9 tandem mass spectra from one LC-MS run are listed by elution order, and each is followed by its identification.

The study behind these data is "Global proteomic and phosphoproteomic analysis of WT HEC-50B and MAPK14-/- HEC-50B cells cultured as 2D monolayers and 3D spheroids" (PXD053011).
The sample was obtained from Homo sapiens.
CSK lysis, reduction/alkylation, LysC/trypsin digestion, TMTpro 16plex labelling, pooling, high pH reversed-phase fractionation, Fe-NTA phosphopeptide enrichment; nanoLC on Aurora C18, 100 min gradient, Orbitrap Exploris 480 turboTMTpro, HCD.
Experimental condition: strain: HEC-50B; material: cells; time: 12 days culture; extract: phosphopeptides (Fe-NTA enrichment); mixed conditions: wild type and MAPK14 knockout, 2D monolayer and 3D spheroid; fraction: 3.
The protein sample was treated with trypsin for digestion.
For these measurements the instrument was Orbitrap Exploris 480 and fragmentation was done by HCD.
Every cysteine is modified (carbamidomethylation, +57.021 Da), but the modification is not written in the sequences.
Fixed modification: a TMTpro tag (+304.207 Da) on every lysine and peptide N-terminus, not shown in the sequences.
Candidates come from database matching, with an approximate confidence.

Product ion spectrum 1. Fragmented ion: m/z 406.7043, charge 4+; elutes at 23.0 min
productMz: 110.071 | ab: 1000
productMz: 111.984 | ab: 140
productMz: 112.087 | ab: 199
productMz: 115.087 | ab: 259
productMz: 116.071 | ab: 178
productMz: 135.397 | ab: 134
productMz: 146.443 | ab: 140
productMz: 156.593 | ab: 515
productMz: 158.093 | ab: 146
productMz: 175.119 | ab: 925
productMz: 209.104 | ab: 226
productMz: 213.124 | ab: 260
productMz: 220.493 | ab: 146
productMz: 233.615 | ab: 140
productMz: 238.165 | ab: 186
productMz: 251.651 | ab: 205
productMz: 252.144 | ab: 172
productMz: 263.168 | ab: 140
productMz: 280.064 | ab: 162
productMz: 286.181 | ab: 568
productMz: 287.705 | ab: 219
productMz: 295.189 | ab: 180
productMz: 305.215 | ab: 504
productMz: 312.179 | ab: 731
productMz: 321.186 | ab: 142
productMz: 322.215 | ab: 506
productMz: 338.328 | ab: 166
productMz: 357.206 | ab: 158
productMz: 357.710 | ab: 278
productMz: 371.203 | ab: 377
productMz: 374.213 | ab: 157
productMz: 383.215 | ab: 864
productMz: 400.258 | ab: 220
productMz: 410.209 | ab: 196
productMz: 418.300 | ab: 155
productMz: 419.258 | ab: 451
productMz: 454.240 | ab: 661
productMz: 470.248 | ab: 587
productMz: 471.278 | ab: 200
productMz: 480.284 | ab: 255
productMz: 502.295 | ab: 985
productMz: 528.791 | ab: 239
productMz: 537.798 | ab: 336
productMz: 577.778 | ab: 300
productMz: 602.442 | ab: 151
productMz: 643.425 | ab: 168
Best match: LRS(ph)PSNDSAHR
Chance of being right: 99%
Cleavages seen: 7 of 10
Annotation: 110.071 immonium H, 175.119 y1, 383.215 y3, 312.179 y2, 454.240 b5-H2O++, 470.248 y4, 156.593 y2++, 322.215 b3-H3PO4++, 305.215 intact tag, 371.203 b3++, 577.778 b7++, 528.791 b7-H3PO4++, 209.104 int. AH, 287.705 b2++, 471.278 b6-H3PO4++, 112.087 immonium R-NH3, 643.425 b3-H3PO4, 418.300 b1, 158.093 y1-NH3

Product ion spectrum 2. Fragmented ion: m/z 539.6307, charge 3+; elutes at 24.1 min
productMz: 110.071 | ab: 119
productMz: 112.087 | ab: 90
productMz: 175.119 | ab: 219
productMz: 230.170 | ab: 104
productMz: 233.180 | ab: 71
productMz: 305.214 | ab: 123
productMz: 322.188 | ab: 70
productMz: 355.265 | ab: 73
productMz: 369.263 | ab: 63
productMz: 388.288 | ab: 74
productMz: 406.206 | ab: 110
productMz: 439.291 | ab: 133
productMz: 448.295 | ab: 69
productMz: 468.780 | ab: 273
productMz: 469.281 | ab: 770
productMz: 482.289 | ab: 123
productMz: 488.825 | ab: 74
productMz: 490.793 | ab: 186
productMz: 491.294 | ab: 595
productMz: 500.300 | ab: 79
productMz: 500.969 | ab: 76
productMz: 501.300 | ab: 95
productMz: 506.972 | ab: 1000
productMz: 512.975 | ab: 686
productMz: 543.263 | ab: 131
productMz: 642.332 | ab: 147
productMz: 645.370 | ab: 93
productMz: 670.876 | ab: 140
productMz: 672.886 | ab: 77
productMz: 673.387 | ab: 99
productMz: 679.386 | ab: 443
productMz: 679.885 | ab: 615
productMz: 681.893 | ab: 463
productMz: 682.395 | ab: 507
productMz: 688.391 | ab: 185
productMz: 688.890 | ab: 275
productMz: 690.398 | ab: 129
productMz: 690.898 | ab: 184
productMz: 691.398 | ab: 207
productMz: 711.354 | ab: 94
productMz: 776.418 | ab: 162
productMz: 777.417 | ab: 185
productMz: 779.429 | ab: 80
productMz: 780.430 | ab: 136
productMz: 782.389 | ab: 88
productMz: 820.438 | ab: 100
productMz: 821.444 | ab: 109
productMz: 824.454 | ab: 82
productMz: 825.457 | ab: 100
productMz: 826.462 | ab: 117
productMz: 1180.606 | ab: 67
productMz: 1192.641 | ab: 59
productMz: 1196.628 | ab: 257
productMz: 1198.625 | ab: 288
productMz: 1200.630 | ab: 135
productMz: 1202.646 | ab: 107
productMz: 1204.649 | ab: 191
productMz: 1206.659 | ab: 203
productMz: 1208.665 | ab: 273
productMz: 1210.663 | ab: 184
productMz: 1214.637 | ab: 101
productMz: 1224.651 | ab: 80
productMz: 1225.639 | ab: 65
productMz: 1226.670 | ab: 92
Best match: KAS(ph)VHSSGR
Chance of being right: 99%
Cleavages seen: 5 of 8
Annotation: 506.972 prec-H3PO4+++, 175.119 y1, 642.332 y6, 439.291 b3-H3PO4++, 543.263 y5, 305.214 intact tag, 110.071 immonium H, 406.206 y4, 711.354 y7-H3PO4, 112.087 immonium R-NH3, 782.389 y8-H3PO4, 488.825 b4-H3PO4++, 369.263 b1++

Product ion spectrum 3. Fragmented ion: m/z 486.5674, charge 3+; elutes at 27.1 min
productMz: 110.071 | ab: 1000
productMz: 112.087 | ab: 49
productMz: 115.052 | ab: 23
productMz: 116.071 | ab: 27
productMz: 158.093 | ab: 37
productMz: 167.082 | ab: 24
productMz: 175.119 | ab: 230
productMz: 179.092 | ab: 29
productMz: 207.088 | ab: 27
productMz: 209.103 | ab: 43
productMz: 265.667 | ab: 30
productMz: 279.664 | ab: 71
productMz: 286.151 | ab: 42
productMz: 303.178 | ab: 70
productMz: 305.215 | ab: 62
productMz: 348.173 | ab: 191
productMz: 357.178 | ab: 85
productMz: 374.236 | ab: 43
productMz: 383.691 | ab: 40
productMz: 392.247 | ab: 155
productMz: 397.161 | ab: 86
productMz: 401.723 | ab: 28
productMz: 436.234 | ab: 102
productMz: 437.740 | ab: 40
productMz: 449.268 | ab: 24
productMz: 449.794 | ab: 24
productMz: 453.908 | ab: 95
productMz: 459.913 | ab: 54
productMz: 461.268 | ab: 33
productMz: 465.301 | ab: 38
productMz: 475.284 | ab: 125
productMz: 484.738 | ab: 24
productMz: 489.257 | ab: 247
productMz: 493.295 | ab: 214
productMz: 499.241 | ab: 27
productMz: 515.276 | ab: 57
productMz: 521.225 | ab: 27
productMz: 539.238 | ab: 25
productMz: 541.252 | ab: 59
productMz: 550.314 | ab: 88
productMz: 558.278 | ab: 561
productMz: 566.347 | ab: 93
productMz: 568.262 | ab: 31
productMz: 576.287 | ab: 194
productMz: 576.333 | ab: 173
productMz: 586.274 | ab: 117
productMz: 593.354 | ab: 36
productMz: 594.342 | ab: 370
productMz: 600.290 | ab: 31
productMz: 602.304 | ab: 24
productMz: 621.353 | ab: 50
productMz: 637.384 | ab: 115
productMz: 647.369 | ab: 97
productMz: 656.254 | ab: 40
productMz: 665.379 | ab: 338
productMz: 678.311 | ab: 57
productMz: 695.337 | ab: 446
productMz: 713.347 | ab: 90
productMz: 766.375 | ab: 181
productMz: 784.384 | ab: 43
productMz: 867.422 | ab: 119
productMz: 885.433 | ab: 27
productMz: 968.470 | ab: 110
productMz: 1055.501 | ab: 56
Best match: STTAHS(ph)WQR
Chance of being right: 99%
Cleavages seen: 8 of 8
Annotation: 110.071 immonium H, 558.278 y4-H3PO4, 695.337 y5-H3PO4, 594.342 b3, 665.379 b4, 489.257 y3, 175.119 y1, 493.295 b2, 348.173 y5-H3PO4++, 766.375 y6-H3PO4, 576.333 b3-H2O, 392.247 b1, 475.284 b2-H2O, 867.422 y7-H3PO4, 637.384 a4, 968.470 y8-H3PO4, 436.234 b6-H3PO4++, 647.369 b4-H2O, 453.908 prec-H3PO4+++, 566.347 a3, 397.161 y5++, 303.178 y2, 305.215 intact tag, 112.087 immonium R-NH3, 209.103 int. AH, 286.151 y2-NH3, 383.691 y6-H3PO4++, 656.254 y4, 465.301 a2, 158.093 y1-NH3, 401.723 b5++, 484.738 y8-H3PO4++

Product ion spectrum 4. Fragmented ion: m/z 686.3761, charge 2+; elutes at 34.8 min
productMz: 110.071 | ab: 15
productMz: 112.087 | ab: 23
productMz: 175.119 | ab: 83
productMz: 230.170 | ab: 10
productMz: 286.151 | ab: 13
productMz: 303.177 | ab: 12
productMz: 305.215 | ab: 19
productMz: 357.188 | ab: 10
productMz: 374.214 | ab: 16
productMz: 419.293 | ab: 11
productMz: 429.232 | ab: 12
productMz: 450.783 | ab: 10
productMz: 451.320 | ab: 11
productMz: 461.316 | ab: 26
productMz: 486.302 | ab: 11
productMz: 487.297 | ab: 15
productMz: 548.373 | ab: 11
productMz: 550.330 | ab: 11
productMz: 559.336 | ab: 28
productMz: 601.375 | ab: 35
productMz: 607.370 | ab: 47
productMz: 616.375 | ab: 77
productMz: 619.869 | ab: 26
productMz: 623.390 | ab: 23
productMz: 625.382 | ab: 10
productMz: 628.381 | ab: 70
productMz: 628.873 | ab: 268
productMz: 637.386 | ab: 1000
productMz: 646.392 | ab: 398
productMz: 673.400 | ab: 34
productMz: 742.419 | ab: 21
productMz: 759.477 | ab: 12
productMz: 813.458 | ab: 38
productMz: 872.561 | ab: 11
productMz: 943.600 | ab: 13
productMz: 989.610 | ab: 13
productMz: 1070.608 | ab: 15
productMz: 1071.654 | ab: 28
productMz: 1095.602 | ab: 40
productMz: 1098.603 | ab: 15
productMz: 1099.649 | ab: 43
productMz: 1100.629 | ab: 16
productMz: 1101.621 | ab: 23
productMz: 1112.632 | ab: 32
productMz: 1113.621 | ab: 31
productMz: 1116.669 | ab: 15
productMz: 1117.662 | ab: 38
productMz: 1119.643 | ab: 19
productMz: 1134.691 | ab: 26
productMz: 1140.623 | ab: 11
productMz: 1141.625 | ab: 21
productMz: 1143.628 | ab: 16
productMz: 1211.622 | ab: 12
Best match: RAS(ph)SVLAQR
Chance of being right: 98%
Cleavages seen: 6 of 8
Annotation: 637.386 prec-H3PO4++, 175.119 y1, 1099.649 b8-H3PO4, 813.458 y8-H3PO4, 601.375 b3-H3PO4, 673.400 y6, 461.316 b1, 112.087 immonium R-NH3, 742.419 y7-H3PO4, 305.215 intact tag, 374.214 y3, 487.297 y4, 286.151 y2-NH3, 303.177 y2, 550.330 b8-H3PO4++, 486.302 b7-H3PO4++, 450.783 b6-H3PO4++, 357.188 y3-NH3

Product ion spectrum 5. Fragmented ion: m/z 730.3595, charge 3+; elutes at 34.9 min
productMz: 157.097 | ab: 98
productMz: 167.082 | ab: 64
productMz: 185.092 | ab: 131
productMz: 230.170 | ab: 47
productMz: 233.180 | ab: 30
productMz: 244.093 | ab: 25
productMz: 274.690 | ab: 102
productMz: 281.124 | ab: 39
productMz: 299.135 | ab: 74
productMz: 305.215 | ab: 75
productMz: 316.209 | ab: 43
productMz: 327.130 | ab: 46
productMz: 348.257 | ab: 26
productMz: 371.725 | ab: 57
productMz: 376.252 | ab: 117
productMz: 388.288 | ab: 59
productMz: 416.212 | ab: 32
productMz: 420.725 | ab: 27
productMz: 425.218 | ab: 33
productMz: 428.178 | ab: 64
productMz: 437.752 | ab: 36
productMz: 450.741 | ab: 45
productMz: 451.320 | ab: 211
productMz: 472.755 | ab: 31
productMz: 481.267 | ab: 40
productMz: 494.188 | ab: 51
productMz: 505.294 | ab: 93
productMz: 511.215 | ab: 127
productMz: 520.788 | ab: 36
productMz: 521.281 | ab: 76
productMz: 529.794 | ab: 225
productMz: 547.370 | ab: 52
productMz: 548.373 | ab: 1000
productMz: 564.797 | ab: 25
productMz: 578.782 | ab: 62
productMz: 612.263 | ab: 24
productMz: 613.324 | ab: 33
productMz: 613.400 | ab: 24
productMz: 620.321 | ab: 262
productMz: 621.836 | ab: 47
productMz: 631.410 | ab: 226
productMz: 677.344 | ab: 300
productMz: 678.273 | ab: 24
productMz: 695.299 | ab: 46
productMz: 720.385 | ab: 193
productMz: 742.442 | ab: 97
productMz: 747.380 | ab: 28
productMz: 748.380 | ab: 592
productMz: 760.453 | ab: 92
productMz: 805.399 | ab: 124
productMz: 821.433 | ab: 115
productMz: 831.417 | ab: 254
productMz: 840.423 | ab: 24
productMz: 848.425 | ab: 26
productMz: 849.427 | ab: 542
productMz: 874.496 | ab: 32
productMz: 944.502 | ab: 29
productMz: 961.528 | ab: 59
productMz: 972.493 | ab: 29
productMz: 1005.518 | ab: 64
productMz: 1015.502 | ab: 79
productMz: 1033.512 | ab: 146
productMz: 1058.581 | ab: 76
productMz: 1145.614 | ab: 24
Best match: AEDGATPSPSNET(ph)PK
Chance of being right: 99%
Cleavages seen: 9 of 14
Annotation: 548.373 y2, 748.380 b5, 849.427 b6, 677.344 b4, 620.321 b3, 831.417 b6-H2O, 631.410 y3-H3PO4, 529.794 y7-H3PO4++, 451.320 y1, 720.385 a5, 1033.512 b8, 185.092 int. PS, 376.252 b1, 821.433 a6, 274.690 y2++, 157.097 int. PS-CO, 505.294 b2, 760.453 y4-H3PO4, 1015.502 b8-H2O, 1058.581 y7-H3PO4, 305.215 intact tag, 299.135 int. PSN, 428.178 int. PSNE, 167.082 int. PS-H2O, 1005.518 a8, 578.782 y7++, 961.528 y6-H3PO4, 621.836 y9-H3PO4++, 316.209 y3-H3PO4++, 481.267 y6-H3PO4++, 281.124 int. PSN-H2O, 437.752 y5-H3PO4++, 874.496 y5-H3PO4, 348.257 a1, 244.093 int. NE, 612.263 int. PSPSNE, 840.423 y4-H2O, 1145.614 y8-H3PO4

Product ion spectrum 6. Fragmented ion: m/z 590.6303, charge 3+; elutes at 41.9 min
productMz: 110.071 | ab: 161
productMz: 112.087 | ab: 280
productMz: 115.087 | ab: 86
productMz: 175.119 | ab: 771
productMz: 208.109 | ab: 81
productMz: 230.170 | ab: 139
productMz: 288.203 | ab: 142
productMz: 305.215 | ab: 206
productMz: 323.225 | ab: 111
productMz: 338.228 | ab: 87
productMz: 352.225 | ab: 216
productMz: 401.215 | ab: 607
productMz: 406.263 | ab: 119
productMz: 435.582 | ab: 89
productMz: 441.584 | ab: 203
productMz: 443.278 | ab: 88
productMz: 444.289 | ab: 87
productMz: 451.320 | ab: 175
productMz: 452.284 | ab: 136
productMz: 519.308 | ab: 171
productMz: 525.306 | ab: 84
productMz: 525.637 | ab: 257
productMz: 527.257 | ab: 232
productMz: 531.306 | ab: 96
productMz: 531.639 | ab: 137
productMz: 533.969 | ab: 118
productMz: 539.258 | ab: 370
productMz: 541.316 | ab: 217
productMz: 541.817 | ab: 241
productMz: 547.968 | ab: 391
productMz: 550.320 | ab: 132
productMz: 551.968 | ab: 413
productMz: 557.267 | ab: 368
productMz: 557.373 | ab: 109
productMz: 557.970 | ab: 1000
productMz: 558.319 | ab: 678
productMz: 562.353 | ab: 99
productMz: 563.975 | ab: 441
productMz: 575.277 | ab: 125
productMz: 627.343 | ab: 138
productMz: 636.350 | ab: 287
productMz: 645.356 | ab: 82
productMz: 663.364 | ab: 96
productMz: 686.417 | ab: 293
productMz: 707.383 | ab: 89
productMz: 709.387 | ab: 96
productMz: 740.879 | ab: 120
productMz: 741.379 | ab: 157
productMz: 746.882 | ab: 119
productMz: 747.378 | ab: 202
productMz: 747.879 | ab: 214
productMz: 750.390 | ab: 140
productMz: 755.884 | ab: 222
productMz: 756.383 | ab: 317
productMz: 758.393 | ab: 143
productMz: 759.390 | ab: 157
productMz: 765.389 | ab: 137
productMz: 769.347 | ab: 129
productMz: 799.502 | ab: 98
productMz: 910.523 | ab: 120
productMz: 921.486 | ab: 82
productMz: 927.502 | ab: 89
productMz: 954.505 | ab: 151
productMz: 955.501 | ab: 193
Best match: RLEISPDSS(ph)PER
Chance of being right: 85%
Cleavages seen: 5 of 11
Annotation: 557.970 prec-H3PO4+++, 175.119 y1, 558.319 b7++, 401.215 y3, 557.267 y5-H3PO4, 686.417 b3-NH3, 636.350 b9-H3PO4++, 112.087 immonium R-NH3, 352.225 b3++, 305.215 intact tag, 452.284 b5++, 769.347 y7-H3PO4, 557.373 b2-NH3, 799.502 b4-NH3, 443.278 b5-H2O++

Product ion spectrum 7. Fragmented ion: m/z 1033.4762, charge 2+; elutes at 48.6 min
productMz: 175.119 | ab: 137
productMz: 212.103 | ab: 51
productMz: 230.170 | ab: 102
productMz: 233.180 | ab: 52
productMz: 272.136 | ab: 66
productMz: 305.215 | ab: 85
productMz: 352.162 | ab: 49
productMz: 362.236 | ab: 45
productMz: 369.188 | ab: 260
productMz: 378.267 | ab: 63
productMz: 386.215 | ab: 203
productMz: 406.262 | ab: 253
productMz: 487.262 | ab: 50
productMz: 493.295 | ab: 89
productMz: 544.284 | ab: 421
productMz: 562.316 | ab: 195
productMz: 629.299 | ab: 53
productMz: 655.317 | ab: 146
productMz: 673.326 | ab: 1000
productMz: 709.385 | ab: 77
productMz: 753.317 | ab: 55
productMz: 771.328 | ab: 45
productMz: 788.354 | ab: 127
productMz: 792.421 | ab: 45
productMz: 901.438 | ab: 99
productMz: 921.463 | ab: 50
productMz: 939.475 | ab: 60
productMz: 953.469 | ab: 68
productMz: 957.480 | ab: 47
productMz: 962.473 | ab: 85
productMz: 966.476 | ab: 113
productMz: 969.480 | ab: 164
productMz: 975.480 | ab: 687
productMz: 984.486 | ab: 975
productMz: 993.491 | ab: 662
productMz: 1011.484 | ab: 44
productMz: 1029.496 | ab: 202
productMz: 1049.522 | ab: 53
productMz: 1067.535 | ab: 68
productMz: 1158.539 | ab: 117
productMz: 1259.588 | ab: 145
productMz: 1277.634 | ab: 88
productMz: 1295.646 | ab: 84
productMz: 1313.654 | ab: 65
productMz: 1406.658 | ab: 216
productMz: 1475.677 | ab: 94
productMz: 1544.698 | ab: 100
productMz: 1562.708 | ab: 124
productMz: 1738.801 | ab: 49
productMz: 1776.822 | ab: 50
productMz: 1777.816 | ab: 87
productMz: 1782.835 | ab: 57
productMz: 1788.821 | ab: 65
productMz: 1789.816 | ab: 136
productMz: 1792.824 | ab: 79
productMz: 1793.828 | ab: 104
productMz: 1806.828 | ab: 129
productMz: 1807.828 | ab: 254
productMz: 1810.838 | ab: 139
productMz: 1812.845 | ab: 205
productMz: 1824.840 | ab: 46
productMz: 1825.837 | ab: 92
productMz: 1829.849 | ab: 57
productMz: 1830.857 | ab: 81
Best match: TSS(ph)FTEQLDEGTPNR
Chance of being right: 99%
Cleavages seen: 13 of 14
Annotation: 673.326 y6, 984.486 prec-H3PO4++, 544.284 y5, 369.188 y3-NH3, 406.262 b1, 1406.658 y12, 386.215 y3, 1029.496 y9, 562.316 b3-H3PO4, 655.317 y6-H2O, 1259.588 y11, 175.119 y1, 788.354 y7, 1562.708 y14-H3PO4, 1158.539 y10, 901.438 y8, 1475.677 y13-H3PO4, 493.295 b2, 305.215 intact tag, 1295.646 b9-H3PO4, 709.385 b4-H3PO4, 1067.535 b7-H3PO4, 272.136 y2-NH3, 378.267 a1, 939.475 b6-H3PO4, 212.103 int. PN, 487.262 y4, 771.328 y7-NH3, 1011.484 y9-H2O

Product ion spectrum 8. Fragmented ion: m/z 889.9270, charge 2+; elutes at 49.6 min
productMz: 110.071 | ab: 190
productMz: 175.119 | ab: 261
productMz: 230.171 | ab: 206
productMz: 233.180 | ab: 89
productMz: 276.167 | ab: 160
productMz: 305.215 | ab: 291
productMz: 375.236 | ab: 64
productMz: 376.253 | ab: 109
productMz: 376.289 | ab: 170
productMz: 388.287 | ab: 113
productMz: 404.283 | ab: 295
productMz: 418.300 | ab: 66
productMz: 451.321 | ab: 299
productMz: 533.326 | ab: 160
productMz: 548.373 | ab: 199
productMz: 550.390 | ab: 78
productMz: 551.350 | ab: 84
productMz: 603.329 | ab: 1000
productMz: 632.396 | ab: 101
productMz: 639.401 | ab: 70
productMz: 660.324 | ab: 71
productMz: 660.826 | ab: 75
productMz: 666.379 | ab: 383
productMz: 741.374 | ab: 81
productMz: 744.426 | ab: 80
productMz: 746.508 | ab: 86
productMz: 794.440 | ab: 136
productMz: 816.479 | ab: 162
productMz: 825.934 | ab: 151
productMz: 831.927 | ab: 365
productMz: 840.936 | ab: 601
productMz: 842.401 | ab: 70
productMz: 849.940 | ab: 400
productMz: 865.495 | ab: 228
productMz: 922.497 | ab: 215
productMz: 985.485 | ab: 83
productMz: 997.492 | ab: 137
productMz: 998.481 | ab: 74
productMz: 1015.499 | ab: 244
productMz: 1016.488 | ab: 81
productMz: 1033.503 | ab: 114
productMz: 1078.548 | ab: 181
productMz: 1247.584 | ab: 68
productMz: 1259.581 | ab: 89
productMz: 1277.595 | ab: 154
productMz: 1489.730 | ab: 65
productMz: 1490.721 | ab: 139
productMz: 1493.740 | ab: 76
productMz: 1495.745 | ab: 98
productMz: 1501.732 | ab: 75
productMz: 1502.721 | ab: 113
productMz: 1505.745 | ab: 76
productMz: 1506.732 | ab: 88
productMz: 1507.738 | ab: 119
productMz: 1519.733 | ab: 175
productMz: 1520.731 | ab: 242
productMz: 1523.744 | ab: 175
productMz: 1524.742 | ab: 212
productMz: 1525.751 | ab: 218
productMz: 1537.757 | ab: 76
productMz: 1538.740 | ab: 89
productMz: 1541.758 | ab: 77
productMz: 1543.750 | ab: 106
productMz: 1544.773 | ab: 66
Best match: VFDQQSS(ph)PMVTR
Chance of being right: 90%
Close rivals: VFDQQS(ph)SPMVTR [10%]
Localization is not certain.
Cleavages seen: 9 of 11
Annotation under the best match: 603.329 y5, 840.936 prec-H3PO4++, 666.379 b3, 404.283 b1, 305.215 intact tag, 175.119 y1, 1015.499 y9-H3PO4, 922.497 b5, 1078.548 b7-H3PO4, 376.289 a1, 276.167 y2, 1277.595 y11-H3PO4, 794.440 b4, 551.350 b2, 375.236 y3

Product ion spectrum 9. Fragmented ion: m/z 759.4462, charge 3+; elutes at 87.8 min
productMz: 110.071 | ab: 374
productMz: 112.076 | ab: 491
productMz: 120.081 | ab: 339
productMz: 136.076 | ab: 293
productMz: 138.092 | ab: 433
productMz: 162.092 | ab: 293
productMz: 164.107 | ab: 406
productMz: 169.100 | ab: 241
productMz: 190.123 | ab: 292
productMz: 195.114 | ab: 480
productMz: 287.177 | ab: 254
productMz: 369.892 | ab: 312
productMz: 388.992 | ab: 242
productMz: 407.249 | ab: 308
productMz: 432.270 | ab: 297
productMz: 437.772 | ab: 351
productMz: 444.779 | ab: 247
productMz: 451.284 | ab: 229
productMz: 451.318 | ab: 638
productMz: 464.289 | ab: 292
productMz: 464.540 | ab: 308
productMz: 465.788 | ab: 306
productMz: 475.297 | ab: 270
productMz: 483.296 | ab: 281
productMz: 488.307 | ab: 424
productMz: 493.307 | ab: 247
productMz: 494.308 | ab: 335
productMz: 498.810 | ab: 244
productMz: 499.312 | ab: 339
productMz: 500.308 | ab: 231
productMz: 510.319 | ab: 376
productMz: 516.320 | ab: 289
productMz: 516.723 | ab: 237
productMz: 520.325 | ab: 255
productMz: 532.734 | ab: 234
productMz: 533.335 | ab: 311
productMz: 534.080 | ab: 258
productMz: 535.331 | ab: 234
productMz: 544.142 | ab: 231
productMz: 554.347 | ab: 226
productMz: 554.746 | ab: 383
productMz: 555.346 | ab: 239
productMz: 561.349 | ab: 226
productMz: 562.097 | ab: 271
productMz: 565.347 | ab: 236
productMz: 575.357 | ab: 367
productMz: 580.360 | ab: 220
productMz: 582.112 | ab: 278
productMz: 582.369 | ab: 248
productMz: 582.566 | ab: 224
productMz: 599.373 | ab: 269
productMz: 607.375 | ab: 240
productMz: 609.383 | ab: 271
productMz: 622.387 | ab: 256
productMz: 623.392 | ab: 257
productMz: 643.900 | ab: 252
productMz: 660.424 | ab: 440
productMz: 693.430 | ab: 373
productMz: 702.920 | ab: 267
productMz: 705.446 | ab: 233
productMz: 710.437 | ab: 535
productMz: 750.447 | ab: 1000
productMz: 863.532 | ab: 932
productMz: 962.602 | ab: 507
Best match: LGFAGLVQEISFGTTK
Chance of being right: 90%
Cleavages seen: 7 of 15
Annotation: 750.447 b5, 863.532 b6, 451.318 y1, 710.437 y4, 962.602 b7, 693.430 b4, 120.081 immonium F, 622.387 b3